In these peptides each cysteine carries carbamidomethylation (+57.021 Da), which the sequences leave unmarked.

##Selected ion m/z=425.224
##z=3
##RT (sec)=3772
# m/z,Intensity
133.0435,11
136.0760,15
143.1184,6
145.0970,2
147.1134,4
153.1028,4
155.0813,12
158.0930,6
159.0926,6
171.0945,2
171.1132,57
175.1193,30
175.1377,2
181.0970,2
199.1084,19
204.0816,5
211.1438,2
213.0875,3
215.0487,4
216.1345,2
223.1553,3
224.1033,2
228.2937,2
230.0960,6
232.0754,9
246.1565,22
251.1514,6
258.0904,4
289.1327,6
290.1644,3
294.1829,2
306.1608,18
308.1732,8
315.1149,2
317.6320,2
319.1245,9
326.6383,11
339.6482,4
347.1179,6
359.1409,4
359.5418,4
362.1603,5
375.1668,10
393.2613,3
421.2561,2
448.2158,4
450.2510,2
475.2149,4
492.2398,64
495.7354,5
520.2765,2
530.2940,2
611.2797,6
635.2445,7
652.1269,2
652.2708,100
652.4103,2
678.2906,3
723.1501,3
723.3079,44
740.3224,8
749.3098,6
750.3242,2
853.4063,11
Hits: {"LGLHLEYSDAR": "very strong"}
PTMs: none
Calculated mass: 1272.6463 Da
Intensity explained: 30%
Cleavages seen: 9 of 10
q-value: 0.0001
Observed mass: 1272.650 Da
Order not fixed by the main ion series: L1-G2
Assigned peaks:
* 136.0760 = Imm-Y
* 143.1184 = a2
* 153.1028 = b2-H2O
* 158.0930 = y1-NH3
* 171.1132 = b2
* 175.1193 = y1
* 181.0970 = y3^2
* 246.1565 = y2
* 308.1732 = internal-GLH
* 393.2613 = a4
* 421.2561 = b4
* 448.2158 = y4
* 495.7354 = y8^2
* 611.2797 = y5
* 740.3224 = y6
* 853.4063 = y7

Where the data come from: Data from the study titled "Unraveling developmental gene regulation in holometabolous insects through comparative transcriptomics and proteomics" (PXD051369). Sample species: Bombyx mori. Peptides were generated by digestion with trypsin. The peptide ions were fragmented by HCD; the mass spectrometer was Orbitrap Exploris 480.